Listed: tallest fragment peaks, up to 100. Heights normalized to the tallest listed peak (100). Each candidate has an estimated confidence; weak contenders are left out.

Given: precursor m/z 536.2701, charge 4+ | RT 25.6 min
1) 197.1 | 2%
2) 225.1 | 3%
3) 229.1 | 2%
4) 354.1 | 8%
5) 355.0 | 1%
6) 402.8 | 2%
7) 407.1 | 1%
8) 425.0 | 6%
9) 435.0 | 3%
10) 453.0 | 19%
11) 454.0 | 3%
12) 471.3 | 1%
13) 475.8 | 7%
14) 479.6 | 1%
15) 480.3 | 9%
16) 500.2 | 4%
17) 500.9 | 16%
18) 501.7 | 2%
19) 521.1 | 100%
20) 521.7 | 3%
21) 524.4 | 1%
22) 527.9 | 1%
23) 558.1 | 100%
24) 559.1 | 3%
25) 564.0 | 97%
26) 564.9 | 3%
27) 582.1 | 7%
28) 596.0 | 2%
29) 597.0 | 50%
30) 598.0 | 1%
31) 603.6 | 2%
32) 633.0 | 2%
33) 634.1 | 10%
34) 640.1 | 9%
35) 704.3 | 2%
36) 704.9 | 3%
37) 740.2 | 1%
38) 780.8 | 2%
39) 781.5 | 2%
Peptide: [Gln->pyro-Glu]-QLEVEPEEPEAENKHKPR, probability 0.90
Modified residues: cyclisation to pyroglutamate on the N-terminus | Molecular formula: C92H144N26O33 | Backbone bonds with an ion: 4 of 17 | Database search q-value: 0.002 | Protein: Lon protease homolog, mitochondrial (LONP1, P36776) | Neutral mass: 2141.051 Da
Marked peaks:
* 780.8 = y13++
* 521.1 = y13+++
* 564.0 = y14+++
* 597.0 = y15+++
* 640.1 = y16+++
* 225.1 = b2
* 354.1 = b3
* 453.0 = b4
* 558.1 = y14-H2O+++
* 634.1 = y16-H2O+++
* 435.0 = b4-H2O
* 197.1 = a2
* 355.0 = b3 13C
* 454.0 = b4 13C

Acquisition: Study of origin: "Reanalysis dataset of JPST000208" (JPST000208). The sample originates from Homo sapiens. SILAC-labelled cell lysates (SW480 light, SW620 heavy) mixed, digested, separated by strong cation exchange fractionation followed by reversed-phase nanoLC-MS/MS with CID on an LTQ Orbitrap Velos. Conditions of this sample: material: cultured cells; health: colorectal cancer; mixed cell lines: SW480 (non-metastatic) and SW620 (metastatic). Cleaved with trypsin. Instrument | LTQ Orbitrap Velos. Fragment m/z values are accurate only to about 0.5.